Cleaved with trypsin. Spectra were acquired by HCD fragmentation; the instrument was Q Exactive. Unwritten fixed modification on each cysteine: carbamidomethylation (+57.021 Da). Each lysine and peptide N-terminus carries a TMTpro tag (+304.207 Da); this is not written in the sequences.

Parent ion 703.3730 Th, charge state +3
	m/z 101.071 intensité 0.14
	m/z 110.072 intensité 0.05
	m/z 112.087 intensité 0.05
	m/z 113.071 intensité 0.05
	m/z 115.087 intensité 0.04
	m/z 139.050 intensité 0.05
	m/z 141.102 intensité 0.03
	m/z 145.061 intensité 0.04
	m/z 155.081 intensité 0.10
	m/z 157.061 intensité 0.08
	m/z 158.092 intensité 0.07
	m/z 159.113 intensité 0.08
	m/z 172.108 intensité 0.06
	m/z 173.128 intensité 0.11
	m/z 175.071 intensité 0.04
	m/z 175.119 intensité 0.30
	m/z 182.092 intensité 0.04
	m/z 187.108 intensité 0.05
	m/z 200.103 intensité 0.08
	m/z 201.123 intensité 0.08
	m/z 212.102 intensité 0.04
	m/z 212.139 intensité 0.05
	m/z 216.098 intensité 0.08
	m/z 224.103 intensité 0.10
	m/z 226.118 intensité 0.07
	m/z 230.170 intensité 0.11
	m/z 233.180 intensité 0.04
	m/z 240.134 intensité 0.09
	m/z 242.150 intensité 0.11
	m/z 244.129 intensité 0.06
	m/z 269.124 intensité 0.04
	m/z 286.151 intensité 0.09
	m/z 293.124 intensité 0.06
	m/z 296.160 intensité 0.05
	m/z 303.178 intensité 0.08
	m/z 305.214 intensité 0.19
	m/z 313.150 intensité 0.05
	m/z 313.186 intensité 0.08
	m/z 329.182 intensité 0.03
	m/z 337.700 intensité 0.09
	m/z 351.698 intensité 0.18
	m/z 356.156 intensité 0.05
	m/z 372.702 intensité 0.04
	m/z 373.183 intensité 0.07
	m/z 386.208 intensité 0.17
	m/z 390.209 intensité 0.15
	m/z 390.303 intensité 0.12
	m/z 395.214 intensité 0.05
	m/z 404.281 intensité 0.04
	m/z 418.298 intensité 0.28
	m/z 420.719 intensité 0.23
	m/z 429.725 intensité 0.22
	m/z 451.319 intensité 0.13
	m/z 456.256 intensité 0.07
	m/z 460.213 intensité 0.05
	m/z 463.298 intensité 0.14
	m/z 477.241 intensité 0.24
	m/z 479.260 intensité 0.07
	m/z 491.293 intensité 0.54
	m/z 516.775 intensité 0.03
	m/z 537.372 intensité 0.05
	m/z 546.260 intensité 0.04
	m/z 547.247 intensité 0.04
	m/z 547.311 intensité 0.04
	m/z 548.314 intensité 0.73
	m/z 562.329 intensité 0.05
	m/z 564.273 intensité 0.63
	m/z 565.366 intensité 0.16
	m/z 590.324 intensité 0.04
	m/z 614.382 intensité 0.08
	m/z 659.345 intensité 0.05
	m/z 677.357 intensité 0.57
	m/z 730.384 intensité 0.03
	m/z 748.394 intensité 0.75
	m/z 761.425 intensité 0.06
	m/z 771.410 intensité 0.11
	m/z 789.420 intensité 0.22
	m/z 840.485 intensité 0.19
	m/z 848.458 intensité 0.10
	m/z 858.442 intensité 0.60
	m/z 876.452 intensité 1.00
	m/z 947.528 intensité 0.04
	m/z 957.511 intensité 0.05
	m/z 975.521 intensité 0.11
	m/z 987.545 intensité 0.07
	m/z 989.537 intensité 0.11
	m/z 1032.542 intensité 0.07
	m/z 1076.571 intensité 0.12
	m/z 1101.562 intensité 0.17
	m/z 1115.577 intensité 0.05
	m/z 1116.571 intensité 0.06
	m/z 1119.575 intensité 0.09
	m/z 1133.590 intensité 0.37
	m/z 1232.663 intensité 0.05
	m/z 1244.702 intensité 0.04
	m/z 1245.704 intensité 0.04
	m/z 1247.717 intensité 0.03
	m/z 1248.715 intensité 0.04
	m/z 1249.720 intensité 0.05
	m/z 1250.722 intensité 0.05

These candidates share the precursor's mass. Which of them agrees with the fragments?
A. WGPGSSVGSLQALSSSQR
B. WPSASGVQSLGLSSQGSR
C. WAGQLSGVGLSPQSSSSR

A; WGPGSSVGSLQALSSSQR. Matched b and y fragment ions: 18 for A, 4 for B and 4 for C.

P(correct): 99%
Matched peaks: imm Q 101.071; imm R-NH3 112.087; internal GS 145.061; internal GP 155.081; internal SS-H2O 157.061; y1-NH3 158.092; internal SV-CO 159.113; internal QA-CO 172.108; internal SL-CO 173.128; internal SS 175.071; y1 175.119; internal SV 187.108; internal QA 200.103; internal SL 201.123; internal GPG 212.102; internal SQ 216.098; internal SVG-H2O 226.118; internal LQ 242.150; internal SVG 244.129; y2-NH3 286.151; y2 303.178; cleaved tag 305.214; internal LQA 313.186; internal SLQ 329.182; y3-NH3 373.183; y3 390.209; y8-H2O 2+ 429.725; y4-NH3 460.213; a1 463.298; y4 477.241; b1 491.293; y5-H2O 546.260; y5-NH3 547.247; b2 548.314; y5 564.273; y6-H2O 659.345; y6 677.357; y7-H2O 730.384; y7 748.394; a5 761.425; b5-H2O 771.410; b5 789.420; a6 848.458; b6-H2O 858.442; b6 876.452; a7 947.528; b7-H2O 957.511; b7 975.521; y9 989.537; b8 1032.542; y10 1076.571; b9-H2O 1101.562; y11-H2O 1115.577; y11-NH3 1116.571; b9 1119.575; y11 1133.590; b10 1232.663